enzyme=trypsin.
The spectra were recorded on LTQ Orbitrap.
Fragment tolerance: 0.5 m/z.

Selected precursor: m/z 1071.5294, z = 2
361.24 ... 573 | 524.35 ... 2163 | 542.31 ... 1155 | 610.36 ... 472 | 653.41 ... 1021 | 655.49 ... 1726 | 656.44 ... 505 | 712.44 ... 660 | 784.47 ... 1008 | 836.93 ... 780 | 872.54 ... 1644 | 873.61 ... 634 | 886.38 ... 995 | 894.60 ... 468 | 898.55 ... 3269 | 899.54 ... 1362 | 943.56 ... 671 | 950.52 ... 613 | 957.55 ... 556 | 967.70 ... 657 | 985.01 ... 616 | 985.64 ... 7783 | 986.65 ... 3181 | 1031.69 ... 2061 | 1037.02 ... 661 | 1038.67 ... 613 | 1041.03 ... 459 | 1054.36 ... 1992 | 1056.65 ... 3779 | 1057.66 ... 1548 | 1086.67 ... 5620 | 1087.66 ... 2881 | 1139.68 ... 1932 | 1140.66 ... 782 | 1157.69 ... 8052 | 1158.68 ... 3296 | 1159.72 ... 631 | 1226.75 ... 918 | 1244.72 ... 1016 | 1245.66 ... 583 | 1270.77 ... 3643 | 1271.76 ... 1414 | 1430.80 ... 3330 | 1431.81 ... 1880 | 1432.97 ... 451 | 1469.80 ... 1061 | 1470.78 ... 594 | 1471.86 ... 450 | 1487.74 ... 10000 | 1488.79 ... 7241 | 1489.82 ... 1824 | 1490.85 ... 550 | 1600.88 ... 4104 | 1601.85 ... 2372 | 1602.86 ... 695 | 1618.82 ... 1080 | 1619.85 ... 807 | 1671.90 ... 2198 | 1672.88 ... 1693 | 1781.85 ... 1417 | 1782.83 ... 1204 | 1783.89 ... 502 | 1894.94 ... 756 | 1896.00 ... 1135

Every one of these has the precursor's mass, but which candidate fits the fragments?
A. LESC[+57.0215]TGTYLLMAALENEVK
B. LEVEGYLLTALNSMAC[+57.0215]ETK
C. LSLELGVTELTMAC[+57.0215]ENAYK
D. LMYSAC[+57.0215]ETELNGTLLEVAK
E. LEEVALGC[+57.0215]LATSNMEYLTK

LEEVALGC[+57.0215]LATSNMEYLTK, labeled E.

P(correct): 0.99
Fragment assignments:
- y3, 361.24
- b5-H2O or y4, 524.35
- b5, 542.31
- y5, 653.41
- b6, 655.49
- b6 13C, 656.44
- b7, 712.44
- y6, 784.47
- b8, 872.54
- b8 13C, 873.61
- y16++, 886.38
- y7, 898.55
- y7 13C, 899.54
- y17++, 950.52
- a9, 957.55
- b9 or y8, 985.64
- b10-H2O, 1038.67
- b10, 1056.65
- b10 13C, 1057.66
- y9, 1086.67
- y9 13C, 1087.66
- b11-H2O or y10-H2O, 1139.68
- y10, 1157.69
- y10 13C, 1158.68
- b12-H2O, 1226.75
- b12, 1244.72
- b12 13C, 1245.66
- y11, 1270.77
- y11 13C, 1271.76
- y12, 1430.80
- y12 13C, 1431.81
- y13-H2O, 1469.80
- y13, 1487.74
- y13 13C, 1488.79
- b14, 1489.82
- b14 13C, 1490.85
- y14, 1600.88
- b15, 1618.82
- b15 13C, 1619.85
- y15, 1671.90
- y15 13C, 1672.88
- b16, 1781.85
- b16 13C, 1782.83
- b17, 1894.94